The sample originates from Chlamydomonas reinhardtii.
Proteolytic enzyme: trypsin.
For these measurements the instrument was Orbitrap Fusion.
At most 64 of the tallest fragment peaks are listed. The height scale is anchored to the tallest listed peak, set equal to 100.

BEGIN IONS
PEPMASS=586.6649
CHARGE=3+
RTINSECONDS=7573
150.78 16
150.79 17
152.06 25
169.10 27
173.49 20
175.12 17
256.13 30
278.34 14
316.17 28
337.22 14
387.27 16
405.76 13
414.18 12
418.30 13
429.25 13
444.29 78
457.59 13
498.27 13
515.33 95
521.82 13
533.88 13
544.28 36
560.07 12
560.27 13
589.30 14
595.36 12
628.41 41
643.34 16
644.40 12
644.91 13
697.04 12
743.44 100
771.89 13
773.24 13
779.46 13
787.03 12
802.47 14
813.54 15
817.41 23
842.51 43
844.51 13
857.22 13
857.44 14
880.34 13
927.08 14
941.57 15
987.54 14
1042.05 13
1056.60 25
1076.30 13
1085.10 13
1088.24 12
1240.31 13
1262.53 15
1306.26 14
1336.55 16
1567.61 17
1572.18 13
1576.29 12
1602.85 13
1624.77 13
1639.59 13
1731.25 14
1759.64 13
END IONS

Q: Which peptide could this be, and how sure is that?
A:
* SSVPAFLDVVDIAGLVR - 0.99

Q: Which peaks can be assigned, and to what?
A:
mz,ion
175.12,y1
387.27,y3
444.29,y4
515.33,y5
628.41,y6
743.44,y7
842.51,y8
941.57,y9
1056.60,y10
589.30,b6
817.41,b8
256.13,b3-H2O
316.17,int(PAF)
429.25,int(PAFL)
544.28,int(PAFLD)
643.34,int(PAFLDV)

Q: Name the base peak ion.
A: The peak at m/z 743.44 belongs to y7, i.e. the last 7 residues (DIAGLVR), charge 1+.

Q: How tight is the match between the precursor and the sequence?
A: The calculated m/z equals 586.6647; accordingly, the error equals +0.3 ppm.